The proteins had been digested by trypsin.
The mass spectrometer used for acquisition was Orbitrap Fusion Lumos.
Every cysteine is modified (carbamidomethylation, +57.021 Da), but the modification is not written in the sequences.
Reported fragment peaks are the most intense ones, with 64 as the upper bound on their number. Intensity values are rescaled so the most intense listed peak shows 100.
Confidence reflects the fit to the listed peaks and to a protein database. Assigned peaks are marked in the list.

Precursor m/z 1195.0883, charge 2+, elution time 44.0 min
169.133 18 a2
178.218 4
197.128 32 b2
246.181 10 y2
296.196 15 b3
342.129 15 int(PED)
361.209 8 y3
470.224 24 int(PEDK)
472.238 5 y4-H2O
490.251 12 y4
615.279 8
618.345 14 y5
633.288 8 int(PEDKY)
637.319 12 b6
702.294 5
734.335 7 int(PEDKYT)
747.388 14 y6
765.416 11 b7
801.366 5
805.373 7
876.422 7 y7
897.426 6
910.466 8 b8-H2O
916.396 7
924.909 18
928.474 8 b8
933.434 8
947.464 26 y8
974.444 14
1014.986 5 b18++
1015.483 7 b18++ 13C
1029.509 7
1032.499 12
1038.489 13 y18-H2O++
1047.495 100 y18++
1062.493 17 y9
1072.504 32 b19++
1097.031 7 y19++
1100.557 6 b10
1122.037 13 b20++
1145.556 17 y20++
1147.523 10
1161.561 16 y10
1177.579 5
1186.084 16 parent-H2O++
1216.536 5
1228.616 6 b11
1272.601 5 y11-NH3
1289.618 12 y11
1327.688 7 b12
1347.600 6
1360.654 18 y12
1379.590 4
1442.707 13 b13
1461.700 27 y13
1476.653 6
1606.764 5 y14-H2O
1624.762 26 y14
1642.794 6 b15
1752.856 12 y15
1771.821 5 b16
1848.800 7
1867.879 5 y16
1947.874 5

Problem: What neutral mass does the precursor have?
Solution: In daltons, 2388.162, from (m/z − 1.00728) × 2.

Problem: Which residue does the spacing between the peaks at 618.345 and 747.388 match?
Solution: Gap of 129.043 observed, consistent with residue mass 129.043 for glutamate (E).

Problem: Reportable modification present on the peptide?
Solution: No.

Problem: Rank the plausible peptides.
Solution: VPVPEDKYTAQVDAEEKEDVK
Estimated confidence: 0.99

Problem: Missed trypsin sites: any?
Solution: The sequence shows 2: after K7 and K17.

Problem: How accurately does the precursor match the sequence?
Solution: Calculated m/z 1195.0921 implies an error of -3.2 ppm.